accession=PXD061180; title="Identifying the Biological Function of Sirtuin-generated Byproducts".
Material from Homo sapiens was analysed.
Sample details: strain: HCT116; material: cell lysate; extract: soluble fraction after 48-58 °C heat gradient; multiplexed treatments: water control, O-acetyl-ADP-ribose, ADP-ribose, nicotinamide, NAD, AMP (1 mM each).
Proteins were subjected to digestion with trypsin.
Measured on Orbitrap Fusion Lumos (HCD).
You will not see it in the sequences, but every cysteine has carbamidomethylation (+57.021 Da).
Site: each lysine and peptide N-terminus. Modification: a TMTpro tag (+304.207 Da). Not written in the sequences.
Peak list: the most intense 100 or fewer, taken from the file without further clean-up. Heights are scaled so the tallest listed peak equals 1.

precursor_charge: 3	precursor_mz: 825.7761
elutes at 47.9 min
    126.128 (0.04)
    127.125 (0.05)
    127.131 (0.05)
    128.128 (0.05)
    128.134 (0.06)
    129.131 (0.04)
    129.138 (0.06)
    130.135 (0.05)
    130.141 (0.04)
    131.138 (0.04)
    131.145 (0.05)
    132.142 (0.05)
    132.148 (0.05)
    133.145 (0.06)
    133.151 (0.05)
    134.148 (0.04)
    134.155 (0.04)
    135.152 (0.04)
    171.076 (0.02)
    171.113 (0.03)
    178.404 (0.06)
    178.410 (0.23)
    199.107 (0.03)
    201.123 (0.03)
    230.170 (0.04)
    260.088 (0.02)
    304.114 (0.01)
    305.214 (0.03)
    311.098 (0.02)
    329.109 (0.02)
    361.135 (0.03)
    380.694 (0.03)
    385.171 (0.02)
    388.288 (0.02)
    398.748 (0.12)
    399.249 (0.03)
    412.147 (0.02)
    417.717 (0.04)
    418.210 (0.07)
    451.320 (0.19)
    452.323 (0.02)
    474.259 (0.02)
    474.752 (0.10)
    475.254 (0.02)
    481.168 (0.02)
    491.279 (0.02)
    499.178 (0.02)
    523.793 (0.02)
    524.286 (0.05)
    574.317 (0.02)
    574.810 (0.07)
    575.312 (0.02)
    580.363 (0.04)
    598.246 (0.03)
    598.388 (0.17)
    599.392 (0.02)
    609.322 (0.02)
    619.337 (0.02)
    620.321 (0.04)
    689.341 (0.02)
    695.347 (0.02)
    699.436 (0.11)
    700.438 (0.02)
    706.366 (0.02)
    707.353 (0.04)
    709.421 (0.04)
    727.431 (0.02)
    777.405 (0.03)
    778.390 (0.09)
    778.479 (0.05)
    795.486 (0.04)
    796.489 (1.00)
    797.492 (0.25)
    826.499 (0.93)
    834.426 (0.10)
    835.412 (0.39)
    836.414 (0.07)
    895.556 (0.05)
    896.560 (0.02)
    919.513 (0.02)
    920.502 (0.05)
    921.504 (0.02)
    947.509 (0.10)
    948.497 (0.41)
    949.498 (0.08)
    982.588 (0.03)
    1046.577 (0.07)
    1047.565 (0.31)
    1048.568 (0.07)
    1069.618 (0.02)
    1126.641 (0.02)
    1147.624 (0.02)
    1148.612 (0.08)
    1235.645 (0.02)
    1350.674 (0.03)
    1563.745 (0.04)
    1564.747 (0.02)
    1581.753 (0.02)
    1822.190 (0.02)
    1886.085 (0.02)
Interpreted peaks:
126.128 reporter ion
127.125 reporter ion
127.131 reporter ion
128.128 reporter ion
128.134 reporter ion
129.131 reporter ion
129.138 reporter ion
130.135 reporter ion
130.141 reporter ion
131.138 reporter ion
131.145 reporter ion
132.142 reporter ion
132.148 reporter ion
133.145 reporter ion
133.151 reporter ion
134.148 reporter ion
134.155 reporter ion
135.152 reporter ion
171.113 GI internal
199.107 PT internal
201.123 VT internal
260.088 SDG internal
304.114 TSD internal
305.214 whole tag
361.135 TSDG internal
398.748 y4++
399.249 y4++ iso1
451.320 y1+
452.323 y1+ iso1
598.388 y2+
599.392 y2+ iso1
619.337 b3+
689.341 b4-NH3+
699.436 y3+
700.438 y3+ iso1
706.366 b4+
777.405 b5+
778.479 y4-H2O+
796.489 y4+
797.492 y4+ iso1
834.426 b6+
895.556 y5+
896.560 y5+ iso1
919.513 a7+
947.509 b7+
982.588 y6+
1046.577 b8+
1069.618 y7+
1126.641 y8+
1147.624 b9+
1563.745 b14-NH3+
1564.747 b14-NH3+ iso1
Putative peptide: GQESAGIVTSDGSSVPTFK
Assignment confidence: 98%
Lower-ranked matches: -
Mods: only the fixed ones
Calculated monoisotopic mass: 2474.3150 Da
Mass error: -3.4 ppm
Intensity explained: 49%
Backbone bonds with an ion: 15 of 18
Organism: Homo sapiens
Order not fixed by the main ion series: G1-E3, S10-D11